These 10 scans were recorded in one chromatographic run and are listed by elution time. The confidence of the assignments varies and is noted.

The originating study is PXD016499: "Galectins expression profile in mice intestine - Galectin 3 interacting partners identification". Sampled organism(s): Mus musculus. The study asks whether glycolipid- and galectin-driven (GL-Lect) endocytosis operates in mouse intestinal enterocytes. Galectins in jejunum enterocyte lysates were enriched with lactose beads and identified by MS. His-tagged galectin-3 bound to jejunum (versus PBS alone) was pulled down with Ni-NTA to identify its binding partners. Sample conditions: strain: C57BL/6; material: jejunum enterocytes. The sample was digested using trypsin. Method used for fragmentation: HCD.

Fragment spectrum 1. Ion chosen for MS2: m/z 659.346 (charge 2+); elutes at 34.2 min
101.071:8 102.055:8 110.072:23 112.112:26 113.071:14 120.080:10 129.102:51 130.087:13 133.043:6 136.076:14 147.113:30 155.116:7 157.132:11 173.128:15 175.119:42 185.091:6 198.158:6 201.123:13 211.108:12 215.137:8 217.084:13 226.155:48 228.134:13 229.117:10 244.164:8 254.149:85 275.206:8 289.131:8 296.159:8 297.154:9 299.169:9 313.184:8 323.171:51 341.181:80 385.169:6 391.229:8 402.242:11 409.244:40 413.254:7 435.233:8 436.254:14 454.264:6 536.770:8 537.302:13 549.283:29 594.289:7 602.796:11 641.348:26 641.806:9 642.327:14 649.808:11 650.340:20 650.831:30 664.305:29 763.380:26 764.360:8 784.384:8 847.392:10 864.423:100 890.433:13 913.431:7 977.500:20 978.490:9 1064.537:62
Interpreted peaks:
147.113: y1
275.206: y2
435.233: y3
549.283: y4
664.305: y5
763.380: y6
864.423: y7
977.500: y8
1064.537: y9
254.149: b2
341.181: b3
454.264: b4
129.102: y1-H2O
130.087: y1-NH3
847.392: y7-NH3
323.171: b3-H2O
436.254: b4-H2O
537.302: b5-H2O
112.112: a1
226.155: a2
313.184: a3
650.340: precursor-H2O^2+
650.831: precursor-NH3^2+
173.128: int. SI-CO
201.123: int. SI
215.137: int. IT
289.131: int. C(cam)K
133.043: immonium C(cam)
Candidate: (+26)-INSITVDNC(cam)KK, 90%
From protein: Adenylyl cyclase-associated protein 1 (Cap1, P40124)
Taxon: Mus musculus
Order not shown by the fragments: I1-N2

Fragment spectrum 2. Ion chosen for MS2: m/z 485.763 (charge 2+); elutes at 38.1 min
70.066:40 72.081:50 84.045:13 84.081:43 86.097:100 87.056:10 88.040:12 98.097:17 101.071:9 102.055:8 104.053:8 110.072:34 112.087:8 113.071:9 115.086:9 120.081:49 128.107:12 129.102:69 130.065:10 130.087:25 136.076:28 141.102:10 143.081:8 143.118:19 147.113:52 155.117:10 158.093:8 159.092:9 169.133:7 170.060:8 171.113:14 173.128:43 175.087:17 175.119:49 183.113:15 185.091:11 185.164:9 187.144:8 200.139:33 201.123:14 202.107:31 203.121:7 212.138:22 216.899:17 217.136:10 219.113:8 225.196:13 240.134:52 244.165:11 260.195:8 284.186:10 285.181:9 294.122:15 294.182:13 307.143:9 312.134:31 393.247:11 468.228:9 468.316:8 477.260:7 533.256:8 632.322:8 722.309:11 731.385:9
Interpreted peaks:
147.113: y1
533.256: y4
632.322: y5
240.134: b2
129.102: y1-H2O
130.087: y1-NH3
98.097: a1
212.138: a2
72.081: immonium V
84.045: immonium E-H2O
84.081: immonium K-NH3
87.056: immonium N
101.071: immonium Q
102.055: immonium E
Candidate: (+26)-VNVVEQEK, 65%

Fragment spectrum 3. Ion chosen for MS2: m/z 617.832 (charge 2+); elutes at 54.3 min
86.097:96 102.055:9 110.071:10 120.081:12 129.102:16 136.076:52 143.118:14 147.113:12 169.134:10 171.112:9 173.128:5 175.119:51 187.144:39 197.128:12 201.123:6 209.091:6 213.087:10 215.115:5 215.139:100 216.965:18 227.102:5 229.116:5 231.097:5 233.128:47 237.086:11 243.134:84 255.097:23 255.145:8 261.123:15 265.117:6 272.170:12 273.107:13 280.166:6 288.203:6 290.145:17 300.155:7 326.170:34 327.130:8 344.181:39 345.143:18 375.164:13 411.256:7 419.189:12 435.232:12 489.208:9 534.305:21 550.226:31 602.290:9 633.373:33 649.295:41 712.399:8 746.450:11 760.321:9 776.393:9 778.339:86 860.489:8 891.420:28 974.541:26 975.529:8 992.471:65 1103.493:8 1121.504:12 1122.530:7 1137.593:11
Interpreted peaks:
175.119: y1
272.170: y2
435.232: y3
534.305: y4
633.373: y5
746.450: y6
860.489: y7
974.541: y8
1137.593: y9
261.123: b2
375.164: b3
489.208: b4
602.290: b5
255.145: y2-NH3
233.128: a2
86.097: immonium L/I
136.076: immonium Y
Candidate: PYNNLVVYPR, 99%
From protein: Arginase-2, mitochondrial (Arg2, O08691)
Taxon: Mus musculus
Order not shown by the fragments: none

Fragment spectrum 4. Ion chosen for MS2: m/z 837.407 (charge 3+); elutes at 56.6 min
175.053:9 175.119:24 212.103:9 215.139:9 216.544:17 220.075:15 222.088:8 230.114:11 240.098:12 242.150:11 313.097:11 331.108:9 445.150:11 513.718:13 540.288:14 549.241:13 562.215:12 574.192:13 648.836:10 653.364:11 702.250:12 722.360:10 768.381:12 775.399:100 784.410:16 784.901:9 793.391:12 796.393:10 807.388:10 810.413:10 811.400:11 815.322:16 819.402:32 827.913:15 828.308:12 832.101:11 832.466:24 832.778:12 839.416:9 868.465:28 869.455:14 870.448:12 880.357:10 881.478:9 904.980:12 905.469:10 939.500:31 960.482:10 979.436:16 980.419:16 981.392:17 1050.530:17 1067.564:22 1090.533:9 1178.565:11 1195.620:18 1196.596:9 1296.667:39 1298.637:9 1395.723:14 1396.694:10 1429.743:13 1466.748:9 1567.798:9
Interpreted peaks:
540.288: y4
653.364: y5
868.465: y7
939.500: y8
1067.564: y9
1195.620: y10
1296.667: y11
648.836: y11^2+
1395.723: y12
1466.748: y13
1567.798: y14
784.410: y14^2+
904.980: y16^2+
331.108: b2
445.150: b3
574.192: b4
702.250: b5
815.322: b6
1050.530: y9-NH3
775.399: y14-H2O^2+
960.482: y17-NH3^2+
313.097: b2-H2O
175.053: a1
212.103: int. QT-H2O
230.114: int. QT
242.150: int. QL
Candidate: (ac)-C(cam)QNEQLQTAVTQQASQIQQHK, 90%
From protein: General vesicular transport factor p115 (Uso1, Q9Z1Z0)
Taxon: Mus musculus
Order not shown by the fragments: C1-Q2, S15-Q16, Q18-K21

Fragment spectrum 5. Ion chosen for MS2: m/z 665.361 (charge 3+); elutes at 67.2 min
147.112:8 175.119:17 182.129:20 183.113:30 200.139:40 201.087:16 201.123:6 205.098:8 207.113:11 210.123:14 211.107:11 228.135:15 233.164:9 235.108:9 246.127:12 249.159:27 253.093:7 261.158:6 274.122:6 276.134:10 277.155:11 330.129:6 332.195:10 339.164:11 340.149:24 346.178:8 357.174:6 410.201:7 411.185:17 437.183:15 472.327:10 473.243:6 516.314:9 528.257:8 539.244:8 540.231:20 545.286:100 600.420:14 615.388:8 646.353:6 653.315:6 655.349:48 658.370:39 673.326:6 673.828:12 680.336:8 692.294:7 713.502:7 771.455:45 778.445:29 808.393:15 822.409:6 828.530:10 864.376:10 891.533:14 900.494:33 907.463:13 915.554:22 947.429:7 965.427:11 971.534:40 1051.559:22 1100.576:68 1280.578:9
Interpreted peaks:
175.119: y1
472.327: y4
600.420: y5
713.502: y6
828.530: y7
915.554: y8
692.294: b5
864.376: b7
965.427: b8
1280.578: b11
947.429: b8-H2O
Candidate: QRDYETATLSDIKALIR picked at isotope +1, 90%
From protein: Alpha-actinin-4 (Actn4, P57780)
Taxon: Mus musculus
Order not shown by the fragments: Q1-E5, T6-A7, A14-I16

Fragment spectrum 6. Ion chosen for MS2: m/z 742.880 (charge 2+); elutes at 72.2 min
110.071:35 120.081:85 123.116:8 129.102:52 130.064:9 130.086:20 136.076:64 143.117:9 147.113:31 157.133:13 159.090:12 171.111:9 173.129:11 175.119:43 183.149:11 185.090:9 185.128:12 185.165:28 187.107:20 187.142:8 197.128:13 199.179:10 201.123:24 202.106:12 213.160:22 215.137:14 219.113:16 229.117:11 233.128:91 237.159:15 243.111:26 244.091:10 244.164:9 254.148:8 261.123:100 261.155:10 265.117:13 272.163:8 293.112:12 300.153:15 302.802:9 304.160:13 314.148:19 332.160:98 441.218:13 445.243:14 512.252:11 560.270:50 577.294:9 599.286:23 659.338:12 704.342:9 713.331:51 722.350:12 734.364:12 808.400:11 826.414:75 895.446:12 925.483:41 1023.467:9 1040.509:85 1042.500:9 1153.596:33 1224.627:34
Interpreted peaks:
175.119: y1
304.160: y2
441.218: y3
512.252: y4
599.286: y5
713.331: y6
826.414: y7
925.483: y8
1040.509: y9
1153.596: y10
1224.627: y11
261.123: b2
332.160: b3
445.243: b4
560.270: b5
659.338: b6
808.400: y7-H2O
243.111: b2-H2O
314.148: b3-H2O
233.128: a2
734.364: precursor-NH3^2+
157.133: int. AL-CO
185.128: int. AL
185.165: int. VI-CO
201.123: int. LD-CO
213.160: int. VI
219.113: int. FA
229.117: int. LD
300.153: int. ALD
110.071: immonium H
120.081: immonium F
Candidate: (ac)-AFALDVINSAHER, 85%
From protein: Inorganic pyrophosphatase 2, mitochondrial (Ppa2, Q91VM9)
Taxon: Mus musculus
Order not shown by the fragments: A1-F2

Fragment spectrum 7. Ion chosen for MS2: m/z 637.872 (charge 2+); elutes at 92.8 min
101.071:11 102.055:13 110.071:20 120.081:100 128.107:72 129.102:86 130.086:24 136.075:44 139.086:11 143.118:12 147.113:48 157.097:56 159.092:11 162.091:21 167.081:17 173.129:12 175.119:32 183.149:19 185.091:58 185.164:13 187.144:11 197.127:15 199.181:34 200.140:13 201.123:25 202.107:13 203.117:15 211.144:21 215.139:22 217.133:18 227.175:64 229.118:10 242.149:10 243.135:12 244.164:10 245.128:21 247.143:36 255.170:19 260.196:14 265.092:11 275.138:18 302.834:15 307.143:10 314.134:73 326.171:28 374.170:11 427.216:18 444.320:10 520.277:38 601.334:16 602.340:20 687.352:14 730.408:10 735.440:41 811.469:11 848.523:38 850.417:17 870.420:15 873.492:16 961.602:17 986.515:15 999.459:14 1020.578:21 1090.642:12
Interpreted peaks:
147.113: y1
260.196: y2
444.320: y4
735.440: y6
848.523: y7
961.602: y8
1090.642: y9
185.091: b2
314.134: b3
427.216: b4
129.102: y1-H2O
130.086: y1-NH3
167.081: b2-H2O
157.097: a2
101.071: immonium Q
102.055: immonium E
136.075: immonium Y
Candidate: (ac)-AAEILYQLALK, 85%
From protein: Alpha-mannosidase 2 (Man2a1, P27046)
Taxon: Mus musculus
Order not shown by the fragments: A1-A2, Y6-Q7, L8-A9

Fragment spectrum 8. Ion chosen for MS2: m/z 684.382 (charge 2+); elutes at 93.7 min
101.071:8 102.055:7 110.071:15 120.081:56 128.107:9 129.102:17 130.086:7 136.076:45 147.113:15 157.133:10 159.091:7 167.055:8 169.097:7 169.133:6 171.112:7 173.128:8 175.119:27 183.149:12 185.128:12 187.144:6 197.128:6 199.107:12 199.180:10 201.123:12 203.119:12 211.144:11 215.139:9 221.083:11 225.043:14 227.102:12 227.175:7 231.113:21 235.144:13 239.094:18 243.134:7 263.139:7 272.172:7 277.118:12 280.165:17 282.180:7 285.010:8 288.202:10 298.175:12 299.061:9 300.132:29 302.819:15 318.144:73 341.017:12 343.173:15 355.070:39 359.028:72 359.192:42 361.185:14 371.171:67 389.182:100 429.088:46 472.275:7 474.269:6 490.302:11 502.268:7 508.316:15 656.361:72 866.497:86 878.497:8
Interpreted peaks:
147.113: y1
359.192: y3
472.275: y4
656.361: y6
866.497: y8
231.113: b2
318.144: b3
389.182: b4
502.268: b5
129.102: y1-H2O
130.086: y1-NH3
300.132: b3-H2O
371.171: b4-H2O
203.119: a2
361.185: a4
474.269: a5
157.133: int. AI-CO
173.128: int. SL-CO
183.149: int. IP-CO
185.128: int. AI
201.123: int. SL
211.144: int. IP
280.165: int. IPS-H2O
282.180: int. AIP
298.175: int. IPS
508.316: int. PIPSL
120.081: immonium F
Candidate: (+26)-FGSAIPIPSLPDK, 90%
From protein: Sorting nexin-9 (Snx9, Q91VH2)
Taxon: Mus musculus
Order not shown by the fragments: F1-G2, P6-I7, P8-S9, P11-D12

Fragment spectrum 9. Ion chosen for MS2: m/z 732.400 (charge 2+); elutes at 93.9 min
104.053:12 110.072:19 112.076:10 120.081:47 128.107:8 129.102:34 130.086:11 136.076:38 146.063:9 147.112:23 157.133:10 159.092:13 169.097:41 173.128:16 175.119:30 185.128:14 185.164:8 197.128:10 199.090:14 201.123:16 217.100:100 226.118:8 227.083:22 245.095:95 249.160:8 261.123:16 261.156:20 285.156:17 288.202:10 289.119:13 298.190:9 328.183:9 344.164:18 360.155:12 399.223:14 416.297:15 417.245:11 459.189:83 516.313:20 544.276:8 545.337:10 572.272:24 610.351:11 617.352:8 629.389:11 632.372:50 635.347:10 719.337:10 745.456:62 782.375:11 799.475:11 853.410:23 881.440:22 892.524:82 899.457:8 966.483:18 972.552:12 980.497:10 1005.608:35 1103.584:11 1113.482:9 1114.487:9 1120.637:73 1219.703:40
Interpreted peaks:
147.112: y1
416.297: y3
545.337: y4
632.372: y5
745.456: y6
892.524: y7
1005.608: y8
1120.637: y9
1219.703: y10
610.351: y10^2+
245.095: b2
344.164: b3
459.189: b4
572.272: b5
719.337: b6
129.102: y1-H2O
130.086: y1-NH3
227.083: b2-H2O
217.100: a2
544.276: a5
173.128: int. LS-CO
201.123: int. LS
328.183: int. VDL
104.053: immonium M
120.081: immonium F
Candidate: (ac)-AMVDLFLSELRK, 80%

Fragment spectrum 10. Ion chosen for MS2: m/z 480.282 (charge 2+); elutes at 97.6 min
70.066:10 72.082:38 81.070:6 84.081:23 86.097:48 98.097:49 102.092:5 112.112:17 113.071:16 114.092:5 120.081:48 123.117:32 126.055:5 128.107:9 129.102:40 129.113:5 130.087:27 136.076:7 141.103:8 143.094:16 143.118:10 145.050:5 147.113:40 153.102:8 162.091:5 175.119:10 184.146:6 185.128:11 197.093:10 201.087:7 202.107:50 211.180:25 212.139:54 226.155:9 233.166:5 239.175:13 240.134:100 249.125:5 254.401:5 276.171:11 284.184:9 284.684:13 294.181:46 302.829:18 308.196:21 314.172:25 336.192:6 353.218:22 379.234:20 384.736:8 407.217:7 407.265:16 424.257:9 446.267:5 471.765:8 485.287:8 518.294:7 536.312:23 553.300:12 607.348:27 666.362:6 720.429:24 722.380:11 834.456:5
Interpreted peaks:
147.113: y1
294.181: y2
407.265: y3
536.312: y4
607.348: y5
720.429: y6
240.134: b2
353.218: b3
424.257: b4
553.300: b5
129.102: y1-H2O
130.087: y1-NH3
276.171: y2-H2O
518.294: y4-H2O
336.192: b3-NH3
98.097: a1
212.139: a2
471.765: precursor-NH3^2+
185.128: int. LA
201.087: int. AE
314.172: int. LAE
72.082: immonium V
84.081: immonium K-NH3
86.097: immonium L/I
120.081: immonium F
Candidate: (+26)-VNLAELFK, 90%
From protein: Peroxiredoxin-5, mitochondrial (Prdx5, P99029)
Taxon: Mus musculus
Order not shown by the fragments: V1-N2